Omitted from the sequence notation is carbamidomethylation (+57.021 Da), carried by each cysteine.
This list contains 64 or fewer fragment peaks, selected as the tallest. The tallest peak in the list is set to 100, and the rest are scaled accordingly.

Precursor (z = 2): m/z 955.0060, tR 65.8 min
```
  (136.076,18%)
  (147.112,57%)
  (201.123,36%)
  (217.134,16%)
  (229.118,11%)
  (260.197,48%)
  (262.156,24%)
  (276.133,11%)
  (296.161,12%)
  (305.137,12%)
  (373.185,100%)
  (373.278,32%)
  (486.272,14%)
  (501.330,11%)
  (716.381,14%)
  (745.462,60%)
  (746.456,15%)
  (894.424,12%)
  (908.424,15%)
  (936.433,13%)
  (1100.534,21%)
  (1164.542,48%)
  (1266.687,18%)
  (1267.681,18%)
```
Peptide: DIGPLM(+15.99)HQQQPFQILK (very high)
Modified residues: oxidation on M6
Theoretical neutral mass: 1907.9928 Da
Error: +2.5 ppm
Intensity explained: 75%
Bond coverage: 8 of 15
Annotation:
mz,ion
147.112,y1 +K
260.197,y2 +L
373.278,y3 +I
501.330,y4 +Q
745.462,y6 +PF
1266.687,y10
229.118,b2 +DI
908.424,b8
1164.542,b10 +QQ
201.123,a2
276.133,internal FQ
373.185,internal QPF
486.272,internal PFQI
1267.681,y10 M+1

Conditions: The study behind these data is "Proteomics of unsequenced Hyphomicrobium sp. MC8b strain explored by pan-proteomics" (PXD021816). Sample: Hyphomicrobium sp. MC8b. Conditions of this sample: strain: MC8b; material: cells; medium: mineral minimal medium; time: exponential phase; genome: PRJEB40967. The protease here was trypsin. Recorded on Q Exactive HF.